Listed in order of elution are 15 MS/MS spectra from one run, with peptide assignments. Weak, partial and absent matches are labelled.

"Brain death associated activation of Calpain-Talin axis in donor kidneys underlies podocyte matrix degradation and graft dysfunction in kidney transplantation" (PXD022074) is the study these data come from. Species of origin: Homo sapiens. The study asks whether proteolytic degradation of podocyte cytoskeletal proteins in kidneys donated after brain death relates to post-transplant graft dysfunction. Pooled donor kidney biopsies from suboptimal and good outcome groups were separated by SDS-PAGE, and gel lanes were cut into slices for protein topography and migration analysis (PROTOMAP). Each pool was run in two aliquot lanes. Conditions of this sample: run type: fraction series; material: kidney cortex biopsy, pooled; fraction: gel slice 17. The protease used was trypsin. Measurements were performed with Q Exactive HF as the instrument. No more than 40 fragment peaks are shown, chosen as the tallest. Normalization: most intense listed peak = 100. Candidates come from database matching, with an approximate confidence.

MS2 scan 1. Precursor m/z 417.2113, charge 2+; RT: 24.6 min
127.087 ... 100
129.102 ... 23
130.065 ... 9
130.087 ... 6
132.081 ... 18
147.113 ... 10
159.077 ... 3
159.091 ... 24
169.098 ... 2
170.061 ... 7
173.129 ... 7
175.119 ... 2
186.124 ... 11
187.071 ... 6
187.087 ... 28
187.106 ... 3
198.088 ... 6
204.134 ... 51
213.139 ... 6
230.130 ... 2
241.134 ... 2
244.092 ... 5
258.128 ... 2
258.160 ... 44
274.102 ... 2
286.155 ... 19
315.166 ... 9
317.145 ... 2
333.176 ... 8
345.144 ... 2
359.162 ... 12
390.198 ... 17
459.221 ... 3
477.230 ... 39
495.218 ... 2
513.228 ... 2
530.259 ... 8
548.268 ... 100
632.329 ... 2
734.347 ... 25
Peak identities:
548.268  y6
204.134  y2
258.160  a2
477.230  y5
187.087  y4-NH3++
734.347  y7
159.091  W immonium
129.102  y1-H2O
286.155  b2
390.198  y4
359.162  y7-NH3++
186.124  y2-H2O
147.113  y1
315.166  y3-H2O
333.176  y3
530.259  y6-H2O
130.087  y1-NH3
187.071  internal-GE
244.092  internal-GEG
187.106  y2-NH3
159.077  internal-AS
459.221  y5-H2O
274.102  internal-SGE
Leading candidate: VWASGEGK - 99%
PTMs: none
Explained intensity: 73%
Stretches of unproven order: none

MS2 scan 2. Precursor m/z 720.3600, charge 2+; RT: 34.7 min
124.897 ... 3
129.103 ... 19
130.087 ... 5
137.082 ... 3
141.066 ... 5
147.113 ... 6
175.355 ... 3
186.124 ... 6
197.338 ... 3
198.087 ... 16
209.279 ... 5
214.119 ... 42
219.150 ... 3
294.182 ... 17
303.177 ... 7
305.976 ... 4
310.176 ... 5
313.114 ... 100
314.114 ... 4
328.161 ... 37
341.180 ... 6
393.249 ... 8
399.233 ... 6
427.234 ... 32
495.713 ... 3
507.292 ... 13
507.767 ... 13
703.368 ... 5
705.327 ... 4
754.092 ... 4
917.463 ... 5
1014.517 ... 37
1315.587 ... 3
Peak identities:
313.114  b4
1014.517  y9
129.103  y1-H2O
198.087  b3
507.767  y9++
147.113  y1
917.463  y8
141.066  b2
130.087  y1-NH3
Leading candidate: (+26.02)-GGGDLPNSQEALQK - 40%

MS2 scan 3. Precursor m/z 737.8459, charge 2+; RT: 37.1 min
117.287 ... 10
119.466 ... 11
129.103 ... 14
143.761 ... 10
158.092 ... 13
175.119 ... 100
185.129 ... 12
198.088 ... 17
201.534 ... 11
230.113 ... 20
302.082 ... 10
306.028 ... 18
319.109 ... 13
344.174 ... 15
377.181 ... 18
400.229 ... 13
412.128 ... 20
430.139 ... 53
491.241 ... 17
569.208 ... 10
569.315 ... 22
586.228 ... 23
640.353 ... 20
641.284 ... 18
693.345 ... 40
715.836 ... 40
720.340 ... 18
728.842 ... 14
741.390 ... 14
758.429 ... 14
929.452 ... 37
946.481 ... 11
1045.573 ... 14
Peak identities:
175.119  y1
430.139  b4
586.228  b6
569.315  y5-NH3
640.353  y6-NH3
412.128  b4-H2O
758.429  y7
728.842  parent-H2O++
158.092  y1-NH3
946.481  y9
569.208  b6-NH3
302.082  b3
Leading candidate: C(+39.99)ASQVGMTAPGTRR - 40%

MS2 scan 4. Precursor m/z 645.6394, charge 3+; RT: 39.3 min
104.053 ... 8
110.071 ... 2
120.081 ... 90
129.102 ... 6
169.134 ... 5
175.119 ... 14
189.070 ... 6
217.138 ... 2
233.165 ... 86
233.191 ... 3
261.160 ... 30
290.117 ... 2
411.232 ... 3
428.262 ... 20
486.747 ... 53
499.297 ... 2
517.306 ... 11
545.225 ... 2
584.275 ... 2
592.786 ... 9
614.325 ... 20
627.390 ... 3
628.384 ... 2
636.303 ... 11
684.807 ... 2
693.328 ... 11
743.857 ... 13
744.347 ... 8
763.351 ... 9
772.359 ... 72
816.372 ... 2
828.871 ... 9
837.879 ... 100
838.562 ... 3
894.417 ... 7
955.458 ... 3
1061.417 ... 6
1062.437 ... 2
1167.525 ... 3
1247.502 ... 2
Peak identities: none made
Leading candidate: no reliable match

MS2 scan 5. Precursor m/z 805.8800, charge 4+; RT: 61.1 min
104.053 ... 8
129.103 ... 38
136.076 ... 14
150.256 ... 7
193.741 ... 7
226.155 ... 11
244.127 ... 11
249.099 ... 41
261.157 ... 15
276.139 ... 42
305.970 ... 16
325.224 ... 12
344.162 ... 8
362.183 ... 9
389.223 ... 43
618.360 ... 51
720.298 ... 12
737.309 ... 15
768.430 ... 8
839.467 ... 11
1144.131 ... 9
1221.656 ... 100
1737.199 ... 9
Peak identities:
618.360  y5
249.099  b2-NH3
129.103  y1-H2O
737.309  b6
261.157  y2
136.076  Y immonium
720.298  b6-NH3
244.127  y2-NH3
362.183  b3-NH3
104.053  M immonium
Leading candidate: QHLENDPGSNEDTDIPKGYMDLMPFINK via the M+2 peak - 55%

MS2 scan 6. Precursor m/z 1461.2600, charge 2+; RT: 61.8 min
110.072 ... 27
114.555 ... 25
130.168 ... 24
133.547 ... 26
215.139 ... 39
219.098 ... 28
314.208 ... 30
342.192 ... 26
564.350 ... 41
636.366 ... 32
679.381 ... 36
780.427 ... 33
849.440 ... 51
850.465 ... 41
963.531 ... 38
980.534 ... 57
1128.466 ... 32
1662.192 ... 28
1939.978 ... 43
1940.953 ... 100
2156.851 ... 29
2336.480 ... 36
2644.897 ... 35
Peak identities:
980.534  b9
849.440  b8-H2O
1939.978  y17
564.350  b5
850.465  y7
215.139  b2
679.381  b6
780.427  b7
636.366  y5
314.208  b3
110.072  H immonium
Leading candidate: TIVLHDTSLPDVSATDFEKVDLTQFK via the M+2 peak - 90%
PTMs: none
Explained intensity: 50%
Stretches of unproven order: T1-I2, L4-H5, S8-L9, P10-K19, V20-D21, L22-K26

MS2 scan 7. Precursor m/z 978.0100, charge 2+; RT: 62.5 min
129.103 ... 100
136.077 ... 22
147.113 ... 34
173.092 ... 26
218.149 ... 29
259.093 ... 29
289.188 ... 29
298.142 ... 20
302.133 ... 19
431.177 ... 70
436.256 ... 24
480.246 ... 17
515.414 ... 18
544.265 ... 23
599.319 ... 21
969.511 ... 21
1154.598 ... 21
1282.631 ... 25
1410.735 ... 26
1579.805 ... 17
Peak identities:
129.103  y1-H2O
431.177  b4
147.113  y1
289.188  y3
259.093  internal-EE
218.149  y2
173.092  b2
436.256  y4
544.265  b5
136.077  Y immonium
599.319  y5
1154.598  y9
302.133  b3
Leading candidate: TAEEIKQIWQQYFAAK via the M+1 peak - 99%
PTMs: none
Explained intensity: 75%
Stretches of unproven order: T1-A2, K6-Q7, I8-Q11

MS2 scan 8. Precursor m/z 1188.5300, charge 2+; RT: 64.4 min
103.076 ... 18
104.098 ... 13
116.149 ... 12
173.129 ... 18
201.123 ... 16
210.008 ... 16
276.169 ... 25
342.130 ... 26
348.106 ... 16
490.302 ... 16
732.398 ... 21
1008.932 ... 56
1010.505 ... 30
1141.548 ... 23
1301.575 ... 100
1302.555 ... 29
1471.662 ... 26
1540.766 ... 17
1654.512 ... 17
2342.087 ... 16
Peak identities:
1301.575  y10
1008.932  y17++
1010.505  y8
342.130  internal-PED
276.169  y2
1141.548  y9
732.398  y6
173.129  a2
490.302  y4
201.123  b2
Leading candidate: SLGTPEDGM(+15.99)AVC(+57.02)MFMQNTLTR via the M+1 peak - 90%
PTMs: oxidation on M9 and carbamidomethylation on C12
Explained intensity: 65%
Stretches of unproven order: S1-L2, G3-T4, P5-V11, F14-M15, Q16-N17, T18-L19, T20-R21

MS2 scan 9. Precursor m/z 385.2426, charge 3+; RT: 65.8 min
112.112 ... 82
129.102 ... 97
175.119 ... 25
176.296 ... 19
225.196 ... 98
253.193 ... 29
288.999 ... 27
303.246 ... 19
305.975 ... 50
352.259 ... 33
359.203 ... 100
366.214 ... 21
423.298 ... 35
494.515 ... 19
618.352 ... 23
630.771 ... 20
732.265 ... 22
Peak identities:
359.203  y3
225.196  a2
112.112  a1
423.298  b4
352.259  b3
253.193  b2
175.119  y1
366.214  y6++
Leading candidate: (+26.02)-LIVALMKPSR - 90%
PTMs: an acetaldehyde adduct on the N-terminus
Explained intensity: 59%
Stretches of unproven order: L1-I2, L5-K7, P8-S9

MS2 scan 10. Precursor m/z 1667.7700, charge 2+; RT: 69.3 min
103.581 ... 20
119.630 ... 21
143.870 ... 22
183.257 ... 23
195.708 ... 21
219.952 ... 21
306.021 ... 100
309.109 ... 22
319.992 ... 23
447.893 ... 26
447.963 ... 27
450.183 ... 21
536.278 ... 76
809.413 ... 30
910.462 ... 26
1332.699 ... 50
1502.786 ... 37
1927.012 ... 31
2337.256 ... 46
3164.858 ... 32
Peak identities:
536.278  y4
1332.699  y12
1502.786  y14
1927.012  y18
809.413  y7
910.462  y8
Leading candidate: METYC(+57.02)SSGSTDTSPVIDAVTHALTATTPYTR via the M+1 peak - 60%

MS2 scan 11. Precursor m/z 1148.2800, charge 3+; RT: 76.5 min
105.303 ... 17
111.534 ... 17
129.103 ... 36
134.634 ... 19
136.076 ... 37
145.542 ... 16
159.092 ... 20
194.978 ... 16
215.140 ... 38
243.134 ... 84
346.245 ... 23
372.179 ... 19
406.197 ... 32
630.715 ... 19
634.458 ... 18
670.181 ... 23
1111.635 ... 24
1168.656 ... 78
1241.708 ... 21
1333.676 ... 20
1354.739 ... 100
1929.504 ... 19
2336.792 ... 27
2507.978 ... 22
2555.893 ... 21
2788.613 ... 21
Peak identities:
1354.739  y13
243.134  b2
1168.656  y12
215.140  a2
136.076  Y immonium
129.103  y1-H2O
406.197  b3
1111.635  y11
346.245  y3
159.092  W immonium
Leading candidate: ELYLEEALQNERDLLGTVWGGPANLEAIAKK via the M+2 peak - 55%

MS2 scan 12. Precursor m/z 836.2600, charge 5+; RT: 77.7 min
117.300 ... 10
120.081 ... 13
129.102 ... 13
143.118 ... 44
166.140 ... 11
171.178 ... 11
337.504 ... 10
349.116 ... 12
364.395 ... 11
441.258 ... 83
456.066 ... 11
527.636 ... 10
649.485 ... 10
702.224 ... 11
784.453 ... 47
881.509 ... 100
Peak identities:
881.509  y8
441.258  y8++
784.453  y7
143.118  a2
120.081  F immonium
129.102  y1-H2O
Leading candidate: GISNMLDVNGLFTLSHITQLVLSHNKLTM(+15.99)VPPNIAELK via the M+3 peak - 20%; else GISNM(+15.99)LDVNGLFTLSHITQLVLSHNKLTMVPPNIAELK via the M+3 peak - 20%; else GISNM(+15.99)LDVN(+0.98)GLFTLSHITQLVLSHNKLTMVPPNIAELK via the M+2 peak - 10%

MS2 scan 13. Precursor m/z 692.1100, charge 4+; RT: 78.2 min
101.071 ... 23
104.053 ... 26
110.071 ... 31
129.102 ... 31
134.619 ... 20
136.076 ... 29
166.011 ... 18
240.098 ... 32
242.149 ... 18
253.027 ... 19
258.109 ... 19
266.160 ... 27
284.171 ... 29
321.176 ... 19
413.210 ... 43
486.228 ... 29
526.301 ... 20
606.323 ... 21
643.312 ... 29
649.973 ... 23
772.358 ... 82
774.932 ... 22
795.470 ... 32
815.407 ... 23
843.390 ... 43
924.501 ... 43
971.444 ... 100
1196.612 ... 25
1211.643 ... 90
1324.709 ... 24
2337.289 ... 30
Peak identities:
971.444  b9
1211.643  y11
772.358  b7
843.390  b8
413.210  y3
924.501  y8
795.470  y7
240.098  internal-EQ-H2O
110.071  H immonium
129.102  y1-H2O
486.228  b9++
284.171  y2
643.312  b6
266.160  y2-H2O
104.053  M immonium
1324.709  y12
101.071  Q immonium
774.932  y14-NH3++
606.323  y11++
526.301  y4
258.109  internal-EQ
242.149  internal-QL
Leading candidate: ATGREQEAQVEQLLGMVEGLVLEHK via the M+1 peak - 70%; else ATGREQEAQVEQ(+0.98)LLGMVEGLVLEHK - 20%

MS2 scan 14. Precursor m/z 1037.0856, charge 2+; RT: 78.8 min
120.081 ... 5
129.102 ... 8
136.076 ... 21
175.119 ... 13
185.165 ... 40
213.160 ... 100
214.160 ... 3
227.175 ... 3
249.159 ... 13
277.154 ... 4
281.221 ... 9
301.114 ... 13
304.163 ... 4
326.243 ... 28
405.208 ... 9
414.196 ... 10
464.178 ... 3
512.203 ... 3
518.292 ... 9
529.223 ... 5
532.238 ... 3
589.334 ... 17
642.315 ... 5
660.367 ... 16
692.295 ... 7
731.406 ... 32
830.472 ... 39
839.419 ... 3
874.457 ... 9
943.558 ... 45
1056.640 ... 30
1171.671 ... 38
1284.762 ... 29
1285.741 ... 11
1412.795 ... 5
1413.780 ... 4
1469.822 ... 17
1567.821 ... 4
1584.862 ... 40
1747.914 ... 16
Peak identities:
213.160  b2
943.558  y9
1584.862  y15
185.165  a2
830.472  y8
1171.671  y11
731.406  y7
1056.640  y10
1284.762  y12
326.243  b3
136.076  Y immonium
589.334  y5
1469.822  y14
660.367  y6
1747.914  y16
301.114  internal-N(+0.98)GQ
175.119  y1
249.159  internal-IY-CO
414.196  internal-N(+0.98)GQL
405.208  y3
518.292  y4
874.457  y16++
1412.795  y13
277.154  internal-IY
1567.821  y15-NH3
1413.780  b13
304.163  y2
227.175  internal-LI
464.178  internal-YN(+0.98)GQ
Leading candidate: VLIYN(+0.98)GQLDIIVAAALTER - 99%
PTMs: deamidation on N5
Explained intensity: 91%
Stretches of unproven order: V1-L2

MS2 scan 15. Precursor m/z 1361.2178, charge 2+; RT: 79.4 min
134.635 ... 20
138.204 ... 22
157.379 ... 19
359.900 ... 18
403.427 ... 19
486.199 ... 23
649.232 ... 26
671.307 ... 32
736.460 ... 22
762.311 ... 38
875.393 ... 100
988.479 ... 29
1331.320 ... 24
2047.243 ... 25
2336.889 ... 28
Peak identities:
875.393  b7
762.311  b6
988.479  b8
649.232  b5
486.199  internal-PDC(+57.02)I
Leading candidate: (+26.02)-YSPDC(+57.02)IIIVVSNPVDILTYVTWK - 40%